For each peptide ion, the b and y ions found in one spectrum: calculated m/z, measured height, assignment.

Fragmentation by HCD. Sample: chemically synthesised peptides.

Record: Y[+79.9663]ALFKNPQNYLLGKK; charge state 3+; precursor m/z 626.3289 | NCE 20
(147.1128 80) [y1]
(315.0740 290) [b2]
(332.2292 80) [y3]
(428.1581 360) [b3]
(445.3133 100) [y4]
(530.8111 589) [y9^2+]
(558.3973 250) [y5]
(575.2265 120) [b4]
(578.7630 130) [b9^2+]
(587.8326 100) [y10^2+]
(651.8801 569) [y11^2+]
(660.2946 120) [b10^2+]
(716.8367 160) [b11^2+]
(721.4607 130) [y6]
(725.4142 999) [y12^2+]
(781.9563 729) [y13^2+]
(817.3644 120) [b6]
(835.5036 460) [y7]

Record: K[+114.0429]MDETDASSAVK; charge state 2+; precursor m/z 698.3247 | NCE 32
(147.1128 250) [y1]
(246.1812 140) [y2]
(317.2183 60) [y3]
(374.1856 200) [b2]
(404.2504 90) [y4]
(453.1871 40) [b7^2+]
(489.2126 90) [b3]
(491.2824 100) [y5]
(496.7031 30) [b8^2+]
(562.3195 160) [y6]
(618.2552 70) [b4]
(677.3464 140) [y7]
(719.3029 30) [b5]
(778.3941 260) [y8]
(834.3298 70) [b6]
(905.3669 50) [b7]
(907.4367 270) [y9]
(1022.4637 999) [y10]
(1150.4681 90) [b10]
(1153.5042 410) [y11]
(1249.5365 40) [b11]

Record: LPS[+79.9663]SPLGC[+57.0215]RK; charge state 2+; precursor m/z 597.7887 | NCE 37
(147.1128 220) [y1]
(211.1441 350) [b2]
(303.2139 70) [y2]
(365.7051 749) [y6^2+]
(378.1425 100) [b3]
(409.2211 110) [y7^2+]
(463.2446 70) [y3]
(520.2661 729) [y4]
(633.3501 549) [y5]
(730.4028 999) [y6]
(817.4349 749) [y7]

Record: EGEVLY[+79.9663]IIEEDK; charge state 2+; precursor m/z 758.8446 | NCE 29
(147.1128 50) [y1]
(187.0713 80) [b2]
(262.1397 120) [y2]
(316.1139 350) [b3]
(391.1823 130) [y3]
(415.1823 80) [b4]
(520.2249 330) [y4]
(528.2664 20) [b5]
(551.7570 290) [y8^2+]
(601.2913 160) [y9^2+]
(633.3090 260) [y5]
(746.3931 360) [y6]
(771.2961 40) [b6]
(884.3801 40) [b7]
(989.4227 999) [y7]
(1102.5068 999) [y8]
(1201.5752 310) [y9]
(1387.6393 20) [y11]

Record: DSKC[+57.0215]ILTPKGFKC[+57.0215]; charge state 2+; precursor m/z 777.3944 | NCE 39
(179.0485 420) [y1]
(203.0663 60) [b2]
(307.1435 619) [y2]
(331.1612 170) [b3]
(454.2119 120) [y3]
(491.1919 639) [b4]
(511.2333 390) [y4]
(532.3021 20) [y9^2+]
(604.2759 140) [b5]
(639.3283 230) [y5]
(717.3600 40) [b6]
(736.3810 999) [y6]
(837.4287 240) [y7]
(950.5128 180) [y8]
(1063.5969 100) [y9]
(1223.6276 110) [y10]

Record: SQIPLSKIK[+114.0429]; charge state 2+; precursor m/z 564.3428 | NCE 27
(216.0979 789) [b2]
(261.1557 30) [y1]
(329.1819 190) [b3]
(374.2398 20) [y2]
(400.2554 160) [y6^2+]
(456.7975 50) [y7^2+]
(502.3347 20) [y3]
(589.3668 60) [y4]
(702.4509 30) [y5]
(799.5036 999) [y6]
(912.5877 90) [y7]